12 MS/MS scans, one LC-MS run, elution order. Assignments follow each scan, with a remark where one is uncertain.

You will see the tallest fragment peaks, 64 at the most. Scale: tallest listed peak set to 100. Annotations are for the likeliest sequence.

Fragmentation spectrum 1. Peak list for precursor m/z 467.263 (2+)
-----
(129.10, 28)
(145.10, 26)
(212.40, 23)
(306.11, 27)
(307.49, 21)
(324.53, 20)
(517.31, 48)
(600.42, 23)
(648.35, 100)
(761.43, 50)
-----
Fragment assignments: y4 = 517.31 | y5 +M = 648.35 | y6 +I = 761.43 | a2 = 145.10
Match: ATIMDVKR
Reliability: 0.90

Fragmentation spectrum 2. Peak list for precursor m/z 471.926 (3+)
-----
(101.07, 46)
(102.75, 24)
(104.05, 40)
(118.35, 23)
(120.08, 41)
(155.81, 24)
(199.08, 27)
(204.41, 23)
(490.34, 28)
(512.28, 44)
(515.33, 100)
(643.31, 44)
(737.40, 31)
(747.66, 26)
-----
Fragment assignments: y5 = 515.33 | b5 = 512.28 | b6 +M = 643.31 | immonium Q = 101.07 | immonium M = 104.05
Match: KPSQAMQQGGIIR
Reliability: 0.90

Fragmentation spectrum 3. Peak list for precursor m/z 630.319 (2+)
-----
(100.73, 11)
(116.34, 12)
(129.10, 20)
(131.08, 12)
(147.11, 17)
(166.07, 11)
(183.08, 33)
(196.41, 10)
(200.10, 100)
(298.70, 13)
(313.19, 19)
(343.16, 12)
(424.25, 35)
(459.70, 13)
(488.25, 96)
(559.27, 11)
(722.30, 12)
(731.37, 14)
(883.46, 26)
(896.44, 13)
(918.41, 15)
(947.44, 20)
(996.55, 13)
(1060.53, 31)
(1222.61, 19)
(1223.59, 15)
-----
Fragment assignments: y1 +K = 147.11 | y4 +PPM[Oxidation] = 488.25 | y7 +ATA = 731.37 | y9 +SE = 947.44 | y10 +L = 1060.53 | b2 +AQ = 200.10 | b3 +L = 313.19 | y1-H2O = 129.10 | y4-CH4SO = 424.25 | y9-CH4SO = 883.46 | b2-NH3 = 183.08
Match: AQLSEATAPPM[Oxidation]K
Reliability: 0.90

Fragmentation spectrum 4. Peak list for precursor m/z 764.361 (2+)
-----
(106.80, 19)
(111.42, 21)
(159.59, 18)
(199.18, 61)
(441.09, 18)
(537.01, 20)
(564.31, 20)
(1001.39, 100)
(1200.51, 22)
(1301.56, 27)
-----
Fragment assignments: y9 = 1001.39 | y11 +AQ = 1200.51 | y12 +T = 1301.56 | a2 = 199.18
Match: LLTAQGYSDSSEEK
Reliability: 0.60
Also possible: something else - 0.40

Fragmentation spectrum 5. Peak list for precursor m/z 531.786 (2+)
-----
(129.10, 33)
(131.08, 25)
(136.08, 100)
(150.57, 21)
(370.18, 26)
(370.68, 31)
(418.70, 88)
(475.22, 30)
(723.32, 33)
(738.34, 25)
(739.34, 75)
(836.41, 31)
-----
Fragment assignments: y6 = 739.34 | y6^2+ = 370.18 | y7 +P = 836.41 | y7^2+ = 418.70 | y1-H2O = 129.10 | immonium Y = 136.08
Match: ILPPYM[Oxidation]GQK
Reliability: 0.90

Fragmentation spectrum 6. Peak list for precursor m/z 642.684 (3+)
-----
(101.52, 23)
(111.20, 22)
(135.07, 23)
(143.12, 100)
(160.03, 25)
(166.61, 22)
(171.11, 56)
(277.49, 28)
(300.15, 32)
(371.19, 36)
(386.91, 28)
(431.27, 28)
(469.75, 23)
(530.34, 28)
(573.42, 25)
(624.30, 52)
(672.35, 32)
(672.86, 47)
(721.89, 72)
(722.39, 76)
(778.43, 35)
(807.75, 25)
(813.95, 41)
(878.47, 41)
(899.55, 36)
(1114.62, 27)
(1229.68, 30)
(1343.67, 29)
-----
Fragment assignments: y3 +QRK = 431.27 | y4 +V = 530.34 | y8 = 899.55 | y10 +NT = 1114.62 | y11 +D = 1229.68 | y12^2+ +N = 672.35 | y13^2+ +V = 721.89 | y14^2+ +I = 778.43 | y15^2+ +A = 813.95 | y16^2+ +E = 878.47 | b2 +AV = 171.11 | b3 +E = 300.15 | b4 +A = 371.19 | a2 = 143.12
Match: AVEAIVNDNTGNVVVQRK
Reliability: 0.99

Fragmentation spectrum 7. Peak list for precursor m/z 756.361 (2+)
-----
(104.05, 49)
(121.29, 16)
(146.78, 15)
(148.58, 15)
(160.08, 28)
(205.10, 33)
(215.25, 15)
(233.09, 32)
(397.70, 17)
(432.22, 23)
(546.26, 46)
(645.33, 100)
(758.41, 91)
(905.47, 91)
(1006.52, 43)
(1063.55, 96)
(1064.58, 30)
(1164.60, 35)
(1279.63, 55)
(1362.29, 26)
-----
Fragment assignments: y4 = 432.22 | y5 +N = 546.26 | y6 +V = 645.33 | y7 +I = 758.41 | y8 +F = 905.47 | y9 +T = 1006.52 | y10 +G = 1063.55 | y11 +T = 1164.60 | y12 +D = 1279.63 | b2 +MT = 233.09 | a2 = 205.10 | immonium M = 104.05
Match: MTDTGTFIVNGAER
Reliability: 0.99

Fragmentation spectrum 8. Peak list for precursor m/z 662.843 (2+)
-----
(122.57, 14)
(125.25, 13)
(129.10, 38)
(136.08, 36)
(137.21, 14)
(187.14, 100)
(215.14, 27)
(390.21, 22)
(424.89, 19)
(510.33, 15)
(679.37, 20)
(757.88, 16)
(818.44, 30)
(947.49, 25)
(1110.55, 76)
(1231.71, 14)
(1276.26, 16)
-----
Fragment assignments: y3 +GWK = 390.21 | y7 = 818.44 | y8 +E = 947.49 | y9 +Y = 1110.55 | b2 +TI = 215.14 | y1-H2O = 129.10 | a2 = 187.14 | immonium Y = 136.08
Match: TIYESLDLGWK
Reliability: 0.90

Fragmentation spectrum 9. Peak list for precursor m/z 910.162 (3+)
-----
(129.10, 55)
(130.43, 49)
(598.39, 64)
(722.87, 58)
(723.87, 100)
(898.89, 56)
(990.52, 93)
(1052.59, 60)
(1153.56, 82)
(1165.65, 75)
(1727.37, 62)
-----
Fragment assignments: y9 = 990.52 | y10 +Y = 1153.56 | b6 = 598.39 | b11 = 1052.59 | b12 +L = 1165.65 | y1-H2O = 129.10
Match: KVVISAPAGNDLPTIVYGVNEETLTK
Reliability: 0.60
Also possible: something else - 0.40

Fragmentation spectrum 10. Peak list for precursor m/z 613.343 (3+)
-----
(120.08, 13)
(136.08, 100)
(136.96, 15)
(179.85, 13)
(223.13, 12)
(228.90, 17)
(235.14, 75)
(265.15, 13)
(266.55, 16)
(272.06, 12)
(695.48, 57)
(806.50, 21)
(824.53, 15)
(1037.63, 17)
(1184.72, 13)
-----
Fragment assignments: y6 = 695.48 | y7 +E = 824.53 | y9 +NV = 1037.63 | y10 +F = 1184.72 | y7-H2O = 806.50 | a2 = 235.14 | immonium F = 120.08 | immonium Y = 136.08
Match: YVLDYFNVEPPKLIK
Reliability: 0.90

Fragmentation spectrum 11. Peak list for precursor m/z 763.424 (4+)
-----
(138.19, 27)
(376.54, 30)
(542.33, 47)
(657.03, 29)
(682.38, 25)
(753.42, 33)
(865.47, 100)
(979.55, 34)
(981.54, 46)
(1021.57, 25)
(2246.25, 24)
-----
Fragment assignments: y9 = 1021.57 | y16^2+ = 865.47 | b5 = 542.33 | b7 +PN = 753.42 | b9 +VE = 981.54 | b21 = 2246.25
Match: KSVNIPNVEINLPGLTPKDESDLIFGIK
Reliability: 0.60
Also possible: something else - 0.40

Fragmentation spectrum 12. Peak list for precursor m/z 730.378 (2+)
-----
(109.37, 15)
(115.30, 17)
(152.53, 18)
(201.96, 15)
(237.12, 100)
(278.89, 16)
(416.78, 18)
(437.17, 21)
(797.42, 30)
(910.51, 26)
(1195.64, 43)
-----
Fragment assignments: y7 = 797.42 | y8 +L = 910.51 | y11 +GDL = 1195.64 | b4 = 437.17 | a2 = 237.12
Match: TYGDLLGFLTTMK
Reliability: 0.90

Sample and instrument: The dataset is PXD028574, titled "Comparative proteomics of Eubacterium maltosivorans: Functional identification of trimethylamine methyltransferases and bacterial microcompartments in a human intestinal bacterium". The biological material was derived from Eubacterium maltosivorans. The sample: material: cells; medium: basal medium with 2.5 g/L peptone and 2.5 g/L yeast extract; time: late exponential phase. Digest: trypsin. Peptides were fragmented with HCD and the spectra were recorded on Orbitrap Exploris 480.